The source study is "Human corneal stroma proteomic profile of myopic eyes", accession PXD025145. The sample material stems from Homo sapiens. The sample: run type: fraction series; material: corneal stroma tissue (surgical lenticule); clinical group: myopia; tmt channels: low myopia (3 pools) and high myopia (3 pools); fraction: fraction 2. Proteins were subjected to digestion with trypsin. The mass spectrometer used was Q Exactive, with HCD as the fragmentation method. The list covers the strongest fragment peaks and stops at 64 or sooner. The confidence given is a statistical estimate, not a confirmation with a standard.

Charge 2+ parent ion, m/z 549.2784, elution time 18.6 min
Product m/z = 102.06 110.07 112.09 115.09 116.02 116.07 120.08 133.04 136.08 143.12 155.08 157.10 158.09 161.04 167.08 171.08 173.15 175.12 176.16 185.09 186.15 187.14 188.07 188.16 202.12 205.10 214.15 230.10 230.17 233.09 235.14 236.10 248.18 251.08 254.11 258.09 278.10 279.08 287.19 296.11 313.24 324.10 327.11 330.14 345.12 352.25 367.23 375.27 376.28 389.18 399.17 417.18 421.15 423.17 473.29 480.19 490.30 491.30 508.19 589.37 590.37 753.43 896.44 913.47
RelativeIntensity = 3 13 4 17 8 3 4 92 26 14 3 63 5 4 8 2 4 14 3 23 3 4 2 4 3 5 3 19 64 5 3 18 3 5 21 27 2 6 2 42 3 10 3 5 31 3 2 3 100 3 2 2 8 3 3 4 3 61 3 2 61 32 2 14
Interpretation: SPC(cam)YVDK(tmt) (almost certain, 98%)
PTMs: carbamidomethylation on C3 and a TMT 6/10/11-plex tag on K7; Elemental formula: C45[13C]4H77N10[15N]O15S; Monoisotopic mass: 1096.5426 Da; Error: -0.3 ppm; Cleavages seen: 5 of 6; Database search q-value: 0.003; Protein: Aldehyde dehydrogenase, dimeric NADP-preferring (ALDH3A1, P30838); Residues: 215-221; Taxon: Homo sapiens; Observed mass: 1096.542 Da
Peaks accounted for: immonium C(cam) 133.04; immonium Y 136.08; a2 157.10; b2-H2O 167.08; b2 185.09; internal-PC(cam)-CO 230.10; whole tag 230.17; internal-PC(cam) 258.09; internal-C(cam)Y-CO 296.11; internal-C(cam)Y 324.10; b3-H2O 327.11; b3 345.12; y1 376.28; internal-PC(cam)Y 421.15; internal-C(cam)YV 423.17; y2-H2O 473.29; a4 480.19; y2 491.30; b4 508.19; y3 590.37; y4 753.43; y5-NH3 896.44; y5 913.47